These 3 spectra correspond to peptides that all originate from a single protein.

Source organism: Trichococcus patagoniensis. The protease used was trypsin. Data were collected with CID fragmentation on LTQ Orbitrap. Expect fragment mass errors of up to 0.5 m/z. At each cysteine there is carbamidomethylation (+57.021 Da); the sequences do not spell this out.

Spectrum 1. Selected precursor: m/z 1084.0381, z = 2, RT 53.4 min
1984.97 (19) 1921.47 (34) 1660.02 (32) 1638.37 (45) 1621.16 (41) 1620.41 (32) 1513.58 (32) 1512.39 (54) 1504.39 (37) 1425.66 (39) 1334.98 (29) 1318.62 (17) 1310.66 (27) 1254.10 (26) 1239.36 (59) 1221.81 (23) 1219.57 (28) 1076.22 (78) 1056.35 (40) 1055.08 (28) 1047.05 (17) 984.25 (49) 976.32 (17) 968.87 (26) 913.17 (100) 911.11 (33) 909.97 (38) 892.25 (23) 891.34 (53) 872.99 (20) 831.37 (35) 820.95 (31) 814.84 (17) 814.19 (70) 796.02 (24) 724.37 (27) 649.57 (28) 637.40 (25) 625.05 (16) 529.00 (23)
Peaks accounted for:
| m/z | ion |
|---|---|
| 913.17 | y9 |
| 1076.22 | y10 |
| 814.19 | y8 |
| 1239.36 | y11 |
| 1512.39 | y14 |
| 1638.37 | b14 |
| 1425.66 | y13 |
| 909.97 | b8-H2O |
| 1921.47 | b17 |
| 1513.58 | y14 iso1 |
| 1620.41 | b14-H2O |
| 1310.66 | y12 |
| 1254.10 | b10 |
| 968.87 | y17++ |
| 529.00 | y5 |
Ranking: {"ETYNFSDAYYVDAVGLLVK": "99%"}

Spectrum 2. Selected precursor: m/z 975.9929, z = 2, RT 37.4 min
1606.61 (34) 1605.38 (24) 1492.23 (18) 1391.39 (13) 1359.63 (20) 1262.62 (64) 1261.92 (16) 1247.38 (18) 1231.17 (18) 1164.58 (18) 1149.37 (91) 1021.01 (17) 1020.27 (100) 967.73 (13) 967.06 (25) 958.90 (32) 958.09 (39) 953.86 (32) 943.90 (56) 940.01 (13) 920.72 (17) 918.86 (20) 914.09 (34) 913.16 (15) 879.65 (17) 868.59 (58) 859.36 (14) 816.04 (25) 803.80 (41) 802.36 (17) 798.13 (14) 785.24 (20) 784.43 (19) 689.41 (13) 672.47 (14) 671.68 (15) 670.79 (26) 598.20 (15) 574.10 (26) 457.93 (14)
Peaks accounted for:
| m/z | ion |
|---|---|
| 1020.27 | y9 |
| 1149.37 | y10 |
| 1262.62 | y11 |
| 868.59 | y15++ |
| 803.80 | y14++ |
| 1606.61 | y14 |
| 914.09 | b8-NH3 |
| 574.10 | y5 |
| 967.06 | precursor-H2O++ |
| 816.04 | y7 |
| 1605.38 | b14 |
| 785.24 | b7-NH3 |
| 918.86 | y16++ |
| 1247.38 | b11-NH3 |
| 1492.23 | b13 |
| 802.36 | b7 |
| 913.16 | b8-H2O |
| 798.13 | y7-H2O |
| 859.36 | y15-H2O++ |
| 1391.39 | y12 |
Ranking: {"NTETNEIEGFEIDIAKK": "99%"}

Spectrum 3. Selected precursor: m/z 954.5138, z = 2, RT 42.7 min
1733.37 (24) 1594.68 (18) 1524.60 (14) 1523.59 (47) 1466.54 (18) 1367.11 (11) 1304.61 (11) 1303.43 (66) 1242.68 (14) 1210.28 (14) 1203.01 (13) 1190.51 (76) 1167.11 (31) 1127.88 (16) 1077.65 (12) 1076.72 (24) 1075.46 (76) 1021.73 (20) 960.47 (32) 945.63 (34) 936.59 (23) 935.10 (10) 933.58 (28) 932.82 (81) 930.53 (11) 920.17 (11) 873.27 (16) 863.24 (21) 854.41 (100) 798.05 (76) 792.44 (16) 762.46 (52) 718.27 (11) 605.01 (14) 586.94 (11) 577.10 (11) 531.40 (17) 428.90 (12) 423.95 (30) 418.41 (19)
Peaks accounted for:
| m/z | ion |
|---|---|
| 854.41 | y15++ |
| 1190.51 | y10 |
| 1075.46 | y9 |
| 798.05 | y14++ |
| 1303.43 | y11 |
| 762.46 | y13++ |
| 1523.59 | y13 |
| 945.63 | precursor-H2O++ |
| 960.47 | y8 |
| 423.95 | b5-H2O |
| 418.41 | y3 |
| 1466.54 | y12 |
| 1594.68 | y14 |
| 531.40 | y4 |
| 873.27 | y7 |
| 1524.60 | y13 iso1 |
| 605.01 | b6 |
| 1304.61 | y11 iso1 |
| 930.53 | b9-H2O |
| 577.10 | a6 |
| 718.27 | b7 |
Ranking: {"SILAGYLDDSTQILKDR": "99%"}

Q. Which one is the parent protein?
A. Amino acid ABC transporter substrate-binding protein (PAAT family) (C8U37_11425, A0A2T5IHG3).

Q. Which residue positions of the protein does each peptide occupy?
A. NTETNEIEGFEIDIAKK (69-85), ETYNFSDAYYVDAVGLLVK (131-149), SILAGYLDDSTQILKDR (216-232).

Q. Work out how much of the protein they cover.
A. Coverage: 53 of 277 residues, 19%.